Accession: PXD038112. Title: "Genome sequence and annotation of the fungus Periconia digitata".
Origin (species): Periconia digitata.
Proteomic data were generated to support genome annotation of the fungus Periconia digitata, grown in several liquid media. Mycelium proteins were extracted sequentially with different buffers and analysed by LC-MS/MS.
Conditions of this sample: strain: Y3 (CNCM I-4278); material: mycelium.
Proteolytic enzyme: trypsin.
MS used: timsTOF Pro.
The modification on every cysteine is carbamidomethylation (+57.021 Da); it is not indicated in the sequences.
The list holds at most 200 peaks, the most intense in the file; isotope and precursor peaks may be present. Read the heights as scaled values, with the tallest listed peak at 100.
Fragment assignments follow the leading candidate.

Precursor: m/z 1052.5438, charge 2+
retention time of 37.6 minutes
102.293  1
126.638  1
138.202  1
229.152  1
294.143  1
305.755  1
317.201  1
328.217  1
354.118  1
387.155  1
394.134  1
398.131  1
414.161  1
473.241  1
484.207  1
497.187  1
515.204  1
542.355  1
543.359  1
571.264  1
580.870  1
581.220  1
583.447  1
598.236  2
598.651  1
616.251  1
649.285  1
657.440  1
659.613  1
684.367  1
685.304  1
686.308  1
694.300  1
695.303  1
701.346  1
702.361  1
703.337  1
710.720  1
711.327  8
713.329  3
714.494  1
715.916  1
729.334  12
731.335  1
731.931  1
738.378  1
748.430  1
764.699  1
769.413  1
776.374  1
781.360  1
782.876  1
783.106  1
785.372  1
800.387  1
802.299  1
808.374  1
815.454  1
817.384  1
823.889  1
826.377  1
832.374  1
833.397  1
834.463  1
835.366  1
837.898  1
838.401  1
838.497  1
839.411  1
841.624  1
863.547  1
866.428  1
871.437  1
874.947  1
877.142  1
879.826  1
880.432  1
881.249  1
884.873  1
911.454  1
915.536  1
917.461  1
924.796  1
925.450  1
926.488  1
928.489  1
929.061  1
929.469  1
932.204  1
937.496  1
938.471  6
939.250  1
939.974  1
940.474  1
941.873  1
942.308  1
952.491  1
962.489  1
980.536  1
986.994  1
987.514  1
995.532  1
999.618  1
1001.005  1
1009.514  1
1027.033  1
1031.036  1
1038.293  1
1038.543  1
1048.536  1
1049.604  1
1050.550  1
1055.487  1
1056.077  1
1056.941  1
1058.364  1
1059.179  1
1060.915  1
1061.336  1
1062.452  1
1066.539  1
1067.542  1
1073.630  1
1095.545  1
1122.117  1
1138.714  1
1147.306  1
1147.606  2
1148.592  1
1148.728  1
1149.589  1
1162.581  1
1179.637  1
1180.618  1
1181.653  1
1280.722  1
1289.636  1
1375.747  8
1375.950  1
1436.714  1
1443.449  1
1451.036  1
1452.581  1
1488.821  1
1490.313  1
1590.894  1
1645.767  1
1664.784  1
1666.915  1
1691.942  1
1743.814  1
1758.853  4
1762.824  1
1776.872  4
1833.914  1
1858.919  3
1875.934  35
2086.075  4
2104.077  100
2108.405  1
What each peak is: 229.152 is y2 +PL; 328.217 is y3 +V; 542.355 is y5 +TI; 815.454 is y8 +SGE; 952.491 is y9 +H; 1009.514 is y10 +G; 1066.539 is y11 +G; 1179.637 is y12 +I; 1375.747 is y14 +PV; 1488.821 is y15 +I; 995.532 is y20^2; 414.161 is b4; 515.204 is b5 +T; 616.251 is b6 +T; 729.334 is b7 +I; 826.377 is b8 +P; 925.450 is b9 +V; 1038.543 is b10 +I; 1095.545 is b11 +G; 1289.636 is b13 +GH; 1776.872 is b18; 1875.934 is b19 +V; 938.471 is b19^2; 986.994 is b20^2 +P; 1048.536 is y11-H2O; 497.187 is b5-H2O; 598.236 is b6-H2O; 711.327 is b7-H2O; 808.374 is b8-H2O; 1645.767 is b17-H2O; 823.889 is b17-NH3^2; 1758.853 is b18-H2O; 880.432 is b18-NH3^2; 1858.919 is b19-NH3; 929.469 is b19-H2O^2; 701.346 is a7; 2104.077 is p; 1067.542 is y11 M+1
Peptide candidates: {"NPSDTTIPVIGGHSGETIVPL": "highly likely, 90%"}
Mods: none | Molecular formula: C92H150N24O32 | Error: -5.6 ppm | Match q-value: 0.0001 | Protein's organism: Periconia digitata | Observed mass: 2103.073 Da